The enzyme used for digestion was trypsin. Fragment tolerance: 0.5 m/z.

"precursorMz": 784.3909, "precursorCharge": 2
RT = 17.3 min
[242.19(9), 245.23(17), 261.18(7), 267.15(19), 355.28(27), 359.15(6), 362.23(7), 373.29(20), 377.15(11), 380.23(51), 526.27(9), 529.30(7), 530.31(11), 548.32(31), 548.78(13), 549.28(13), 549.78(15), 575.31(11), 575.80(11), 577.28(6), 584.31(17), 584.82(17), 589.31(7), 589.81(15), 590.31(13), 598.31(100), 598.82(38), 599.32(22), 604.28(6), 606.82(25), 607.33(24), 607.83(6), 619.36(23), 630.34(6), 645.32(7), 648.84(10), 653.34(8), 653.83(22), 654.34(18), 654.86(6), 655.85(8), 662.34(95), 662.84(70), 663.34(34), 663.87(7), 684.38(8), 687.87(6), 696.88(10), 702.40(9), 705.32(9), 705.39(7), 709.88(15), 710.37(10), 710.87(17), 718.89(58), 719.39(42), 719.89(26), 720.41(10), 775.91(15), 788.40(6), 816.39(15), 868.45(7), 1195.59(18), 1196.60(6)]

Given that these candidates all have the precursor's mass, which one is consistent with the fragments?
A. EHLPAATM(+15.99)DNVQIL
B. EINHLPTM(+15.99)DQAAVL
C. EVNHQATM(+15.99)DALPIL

Answer: A (EHLPAATM(+15.99)DNVQIL). In terms of matched b and y ions, the counts are 13 for A, 7 for B and 7 for C.

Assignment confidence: very strong
Peak assignments:
* 245.23 = y2
* 267.15 = b2
* 355.28 = y3-H2O
* 362.23 = b3-H2O
* 373.29 = y3
* 380.23 = b3
* 530.31 = b5-H2O
* 548.32 = b5
* 548.78 = b10++
* 598.31 = b11++
* 619.36 = b6
* 662.34 = b12++
* 684.38 = y6-NH3
* 702.40 = b7-H2O
* 718.89 = b13++
* 1195.59 = b11
* 1196.60 = b11 isotope